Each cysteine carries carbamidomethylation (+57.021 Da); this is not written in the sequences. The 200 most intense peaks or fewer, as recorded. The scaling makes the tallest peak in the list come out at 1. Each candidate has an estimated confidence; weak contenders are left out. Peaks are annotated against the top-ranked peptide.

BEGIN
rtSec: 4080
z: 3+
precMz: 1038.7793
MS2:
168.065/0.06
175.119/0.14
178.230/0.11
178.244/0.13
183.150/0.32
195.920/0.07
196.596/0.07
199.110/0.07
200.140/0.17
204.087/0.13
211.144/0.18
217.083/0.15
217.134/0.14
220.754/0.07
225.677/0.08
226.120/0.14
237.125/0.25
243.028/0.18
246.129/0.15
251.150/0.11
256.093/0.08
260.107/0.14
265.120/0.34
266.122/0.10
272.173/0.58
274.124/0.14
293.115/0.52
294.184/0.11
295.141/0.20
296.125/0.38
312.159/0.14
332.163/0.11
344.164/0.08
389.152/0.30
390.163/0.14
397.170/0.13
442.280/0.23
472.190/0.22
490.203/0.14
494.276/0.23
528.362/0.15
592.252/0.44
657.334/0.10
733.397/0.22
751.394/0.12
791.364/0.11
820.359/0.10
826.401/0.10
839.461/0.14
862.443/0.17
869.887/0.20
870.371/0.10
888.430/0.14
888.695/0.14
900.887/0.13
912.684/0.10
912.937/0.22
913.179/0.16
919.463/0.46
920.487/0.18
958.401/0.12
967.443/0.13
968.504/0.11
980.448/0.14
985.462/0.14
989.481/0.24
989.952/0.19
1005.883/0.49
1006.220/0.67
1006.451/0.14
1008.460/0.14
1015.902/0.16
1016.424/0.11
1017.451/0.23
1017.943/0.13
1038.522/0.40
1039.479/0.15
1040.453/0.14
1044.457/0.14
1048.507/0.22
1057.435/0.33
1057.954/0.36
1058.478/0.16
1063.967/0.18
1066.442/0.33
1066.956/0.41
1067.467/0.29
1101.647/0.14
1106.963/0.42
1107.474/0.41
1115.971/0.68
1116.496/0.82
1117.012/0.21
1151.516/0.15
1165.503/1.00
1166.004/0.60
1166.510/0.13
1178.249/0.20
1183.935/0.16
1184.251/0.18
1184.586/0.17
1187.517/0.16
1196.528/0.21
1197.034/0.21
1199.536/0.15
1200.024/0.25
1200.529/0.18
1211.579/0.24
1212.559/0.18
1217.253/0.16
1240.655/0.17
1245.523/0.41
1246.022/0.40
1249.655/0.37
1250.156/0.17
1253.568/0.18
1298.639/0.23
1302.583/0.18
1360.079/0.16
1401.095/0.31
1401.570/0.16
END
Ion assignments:
  200.140 b2
  294.184 internal PPV
  296.125 y2
  389.152 internal CLD
  397.170 y3
  490.203 internal CLDT
  494.276 b5-H3PO4
  592.252 b5
  900.887 b15++
  958.401 b16++
  1015.902 b17++
  1017.451 b18-H3PO4++
  1057.435 b18-H2O++
  1066.442 b18++
  1106.963 b19-H2O++
  1107.474 b19-H2O++ iso1
  1115.971 b19++
  1116.496 b20-H3PO4++
  1165.503 b20++
  1166.004 b20++ iso1
  1166.510 b20++ iso2
  1196.528 b21-H3PO4++
  1197.034 b21-H3PO4++ iso1
  1199.536 y10
  1200.529 y10 iso1
  1245.523 b21++
  1246.022 b21++ iso1
  1401.095 b24-H2O++
  1401.570 b24-NH3++
Likeliest peptide: AKS[Phospho]PQPPVEEEDEHFDDTVVCLDTYN
Confidence: very likely
PTMs: phosphorylation on S3
Calculated monoisotopic mass: 3113.2849 Da
Precursor mass error: +10.0 ppm
Protein: Heterogeneous nuclear ribonucleoprotein U (Hnrnpu, Q8VEK3)
Protein's organism: Mus musculus
Observed mass: 3113.316 Da
Order not shown by the fragments: A1-K2, S3-Q5, P6-F15, L22-D23, Y25-N26

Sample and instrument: Organism(s): Mus musculus. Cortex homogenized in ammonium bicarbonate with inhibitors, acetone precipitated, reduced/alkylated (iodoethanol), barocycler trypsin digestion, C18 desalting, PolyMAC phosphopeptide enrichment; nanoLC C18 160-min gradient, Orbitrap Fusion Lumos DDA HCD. Conditions of this sample: strain: C57; material: sensorimotor cortex homogenate; treatment: alpha-synuclein preformed fibrils; time: 3 months post-injection; extract: phosphopeptide enrichment (PolyMAC). The digesting enzyme was trypsin. Run on Orbitrap Fusion Lumos, fragmented with HCD.